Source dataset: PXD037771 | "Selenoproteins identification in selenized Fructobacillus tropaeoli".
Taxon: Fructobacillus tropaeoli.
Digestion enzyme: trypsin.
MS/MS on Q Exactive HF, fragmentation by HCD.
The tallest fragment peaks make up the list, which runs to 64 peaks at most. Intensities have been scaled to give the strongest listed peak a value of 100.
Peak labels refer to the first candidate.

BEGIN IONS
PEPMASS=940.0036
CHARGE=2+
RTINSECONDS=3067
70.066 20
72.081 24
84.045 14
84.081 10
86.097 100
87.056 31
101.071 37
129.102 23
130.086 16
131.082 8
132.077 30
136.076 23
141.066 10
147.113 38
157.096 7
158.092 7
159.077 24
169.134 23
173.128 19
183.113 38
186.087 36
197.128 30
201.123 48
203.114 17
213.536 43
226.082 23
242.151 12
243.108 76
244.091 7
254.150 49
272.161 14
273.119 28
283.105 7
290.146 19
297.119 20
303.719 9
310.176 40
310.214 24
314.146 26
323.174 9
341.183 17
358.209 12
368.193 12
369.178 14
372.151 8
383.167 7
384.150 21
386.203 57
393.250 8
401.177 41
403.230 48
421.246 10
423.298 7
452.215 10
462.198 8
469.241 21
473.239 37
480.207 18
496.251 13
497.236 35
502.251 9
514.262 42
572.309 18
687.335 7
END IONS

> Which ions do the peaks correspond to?
y1 +K 147.113, y2 +Y 310.176, y3 +Y 473.239, y4 +V 572.309, y5 +D 687.335, b2 +LS 201.123, b3 +A 272.161, b4 +N 386.203, b5 +Q 514.262, y1-H2O 129.102, y1-NH3 130.086, b2-H2O 183.113, b3-H2O 254.150, b4-H2O 368.193, b4-NH3 369.178, b5-H2O 496.251, b5-NH3 497.236, a2 173.128, a4 358.209, int(SA-CO) 131.082, int(SA-H2O) 141.066, int(AN-CO) 158.092, int(SA) 159.077, int(PV-CO) 169.134, int(AN) 186.087, int(PV) 197.128, int(LQ) 242.151, int(NQ) 243.108, int(QD) 244.091, int(SAN) 273.119, int(PVL) 310.214, int(ANQ) 314.146, int(QQD) 372.151, int(SANQ) 401.177, int(PVLL) 423.298, imm(P) 70.066, imm(V) 72.081, imm(Q-NH3) 84.045, imm(K-NH3) 84.081, imm(L/I) 86.097, imm(N) 87.056, imm(Q) 101.071, imm(Y) 136.076

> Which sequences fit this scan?
  LSANQPVLLQQDVYYK	99%